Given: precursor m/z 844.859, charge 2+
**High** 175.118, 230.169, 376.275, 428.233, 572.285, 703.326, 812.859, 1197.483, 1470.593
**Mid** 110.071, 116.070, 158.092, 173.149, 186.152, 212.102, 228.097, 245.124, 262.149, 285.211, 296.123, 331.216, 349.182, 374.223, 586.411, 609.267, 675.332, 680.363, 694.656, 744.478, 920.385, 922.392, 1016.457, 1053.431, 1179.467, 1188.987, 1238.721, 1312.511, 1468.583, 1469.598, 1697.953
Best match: [+229.1629]-M[+15.9949]DGSMPSEMESSR, 99%
Formula: C62[13C]4H110N17[15N]O27S3; Cleavages seen: 8 of 12; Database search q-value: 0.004; Precursor neutral mass: 1687.703 Da; Order not fixed by the main ion series: G3-S4, P6-E8, M9-E10
Peak identities: {"y1+ +R": 175.118, "y2+ +S": 262.149, "y3+ +S": 349.182, "y5+ +ME": 609.267, "y8+ +PSE": 922.392, "y9+ +M": 1053.431, "y11+ +GS": 1197.483, "y12+ +D": 1312.511, "y1-NH3+": 158.092, "y2-NH3+": 245.124, "y11-H2O+": 1179.467, "b2-CH4SO+": 428.233, "b4-CH4SO+": 572.285, "b5-CH4SO+": 703.326, "b8-CH4SO+": 1016.457, "prec-CH4SO++": 812.859, "tag ion": 230.169}

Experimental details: organism=Homo sapiens. Sample details: strain: HuCCT1; material: biliary tract cancer cells; extract: whole proteome. Digestion of the proteins employed trypsin. The mass spectrometer was Q Exactive.